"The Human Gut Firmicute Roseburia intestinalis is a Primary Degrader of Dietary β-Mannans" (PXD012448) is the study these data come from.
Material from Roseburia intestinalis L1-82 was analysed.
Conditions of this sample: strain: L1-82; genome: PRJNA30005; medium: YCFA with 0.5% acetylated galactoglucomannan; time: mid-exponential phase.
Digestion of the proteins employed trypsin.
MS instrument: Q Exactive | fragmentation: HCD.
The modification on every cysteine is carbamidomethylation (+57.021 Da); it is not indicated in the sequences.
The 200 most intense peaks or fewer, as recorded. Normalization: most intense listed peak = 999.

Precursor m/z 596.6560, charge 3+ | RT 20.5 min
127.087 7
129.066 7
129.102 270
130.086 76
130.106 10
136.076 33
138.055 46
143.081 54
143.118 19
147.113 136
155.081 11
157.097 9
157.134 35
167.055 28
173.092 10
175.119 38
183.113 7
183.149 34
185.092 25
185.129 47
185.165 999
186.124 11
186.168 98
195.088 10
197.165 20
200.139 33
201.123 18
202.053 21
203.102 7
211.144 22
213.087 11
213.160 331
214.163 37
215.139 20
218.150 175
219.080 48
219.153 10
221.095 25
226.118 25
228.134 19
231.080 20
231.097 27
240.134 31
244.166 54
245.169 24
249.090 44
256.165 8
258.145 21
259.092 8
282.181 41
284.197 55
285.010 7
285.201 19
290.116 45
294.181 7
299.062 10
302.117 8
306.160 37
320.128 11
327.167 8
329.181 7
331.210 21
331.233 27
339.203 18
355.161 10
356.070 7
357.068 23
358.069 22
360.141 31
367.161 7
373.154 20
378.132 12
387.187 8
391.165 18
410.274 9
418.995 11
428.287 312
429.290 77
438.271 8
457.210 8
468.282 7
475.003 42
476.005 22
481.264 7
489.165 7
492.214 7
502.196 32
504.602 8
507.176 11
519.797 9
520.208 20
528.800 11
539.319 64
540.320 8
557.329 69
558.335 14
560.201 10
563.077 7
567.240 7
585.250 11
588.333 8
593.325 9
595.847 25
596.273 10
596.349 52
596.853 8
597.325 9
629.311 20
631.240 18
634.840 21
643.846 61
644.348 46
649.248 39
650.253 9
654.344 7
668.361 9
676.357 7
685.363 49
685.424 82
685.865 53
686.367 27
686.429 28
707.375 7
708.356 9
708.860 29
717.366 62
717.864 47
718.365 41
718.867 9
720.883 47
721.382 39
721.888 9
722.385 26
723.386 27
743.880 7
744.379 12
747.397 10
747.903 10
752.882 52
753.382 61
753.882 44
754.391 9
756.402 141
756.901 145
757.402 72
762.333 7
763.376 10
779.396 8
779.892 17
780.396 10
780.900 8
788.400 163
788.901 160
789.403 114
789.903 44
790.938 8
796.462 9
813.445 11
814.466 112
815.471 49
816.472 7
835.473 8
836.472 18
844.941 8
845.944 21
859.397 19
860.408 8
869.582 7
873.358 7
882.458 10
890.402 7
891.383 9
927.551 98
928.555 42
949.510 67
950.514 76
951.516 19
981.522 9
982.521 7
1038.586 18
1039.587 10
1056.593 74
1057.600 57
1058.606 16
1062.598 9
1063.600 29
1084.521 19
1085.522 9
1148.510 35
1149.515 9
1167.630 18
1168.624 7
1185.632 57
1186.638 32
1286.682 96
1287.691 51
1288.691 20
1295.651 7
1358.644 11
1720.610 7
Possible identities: {"VIAAM[Oxidation]TEEIEKEPLAK": "firm"}
Modified residues: oxidation on M5
Monoisotopic mass: 1786.9387 Da
Mass error: +4.2 ppm
Bonds covered: 15 of 15
Organism: Roseburia intestinalis
Identified fragments: y1 +K at 147.113, y2 +A at 218.150, y3 +L at 331.233, y4 +P at 428.287, y5 +E at 557.329, y6 +K at 685.424, y7 +E at 814.466, y8 +I at 927.551, y9 +E at 1056.593, y9++ at 528.800, y10 +E at 1185.632, y10++ at 593.325, y11 +T at 1286.682, y11++ at 643.846, y12++ +M[Oxidation] at 717.366, y13++ +A at 752.882, y14++ +A at 788.400, y15++ +I at 844.941, b2 +VI at 213.160, b3 +A at 284.197, y1-H2O at 129.102, y1-NH3 at 130.086, y2-H2O at 200.139, y2-NH3 at 201.123, y4-H2O at 410.274, y5-H2O at 539.319, y7-H2O at 796.462, y9-H2O at 1038.586, y9-H2O++ at 519.797, y10-H2O at 1167.630, y11-H2O++ at 634.840, y12-CH4SO++ at 685.363, y12-H2O++ at 708.356, y13-CH4SO++ at 720.883, y13-H2O++ at 743.880, y14-CH4SO++ at 756.402, y14-H2O++ at 779.396, y14-NH3++ at 779.892, b7-CH4SO at 668.361, a2 at 185.165, internal-AA at 143.081, internal-IA-CO at 157.134, internal-PL-CO at 183.149, internal-IA at 185.129, internal-TE-CO at 203.102, internal-PL at 211.144, internal-TE-H2O at 213.087, internal-AM[Oxidation] at 219.080, internal-M[Oxidation]T-CO at 221.095, internal-M[Oxidation]T-H2O at 231.080, internal-TE at 231.097, internal-EK-H2O at 240.134, internal-M[Oxidation]T at 249.090, internal-IAA at 256.165, internal-EK at 258.145, internal-EE at 259.092, internal-PLA at 282.181, internal-AAM[Oxidation] at 290.116, internal-AM[Oxidation]T-H2O at 302.117, internal-AM[Oxidation]T at 320.128, internal-TEE at 360.141, internal-M[Oxidation]TE at 378.132, internal-EKE at 387.187, internal-AAM[Oxidation]T at 391.165, internal-KEPL at 468.282, internal-M[Oxidation]TEE at 507.176, y1-H2O isotope at 130.106, a2 isotope at 186.168, b2 isotope at 214.163, y2 isotope at 219.153, b3 isotope at 285.201, y4 isotope at 429.290, y5-H2O isotope at 540.320, y5 isotope at 558.335, y11++ isotope at 644.348, y12-CH4SO++ isotope at 685.865, y12-CH4SO++ 2nd isotope at 686.367, y6 isotope at 686.429, y12++ isotope at 717.864, y12++ 2nd isotope at 718.365, y12++ 3rd isotope at 718.867, y13-CH4SO++ isotope at 721.382, y13-CH4SO++ 2nd isotope at 721.888, y13++ isotope at 753.382, y13++ 2nd isotope at 753.882, y13++ 3rd isotope at 754.391, y14-CH4SO++ isotope at 756.901, y14-CH4SO++ 2nd isotope at 757.402, y14-NH3++ isotope at 780.396, y14-NH3++ 2nd isotope at 780.900, y14++ isotope at 788.901, y14++ 2nd isotope at 789.403, y14++ 3rd isotope at 789.903, y7 isotope at 815.471, y7 2nd isotope at 816.472, y8 isotope at 928.555, y9-H2O isotope at 1039.587, y9 isotope at 1057.600, y9 2nd isotope at 1058.606, y10-H2O isotope at 1168.624, y10 isotope at 1186.638, y11 isotope at 1287.691, y11 2nd isotope at 1288.691
Probably mixed in: VLVLDTDYKK (2+), giving y3 at 438.271, y5 at 654.344, y7 at 882.458, y8 at 981.522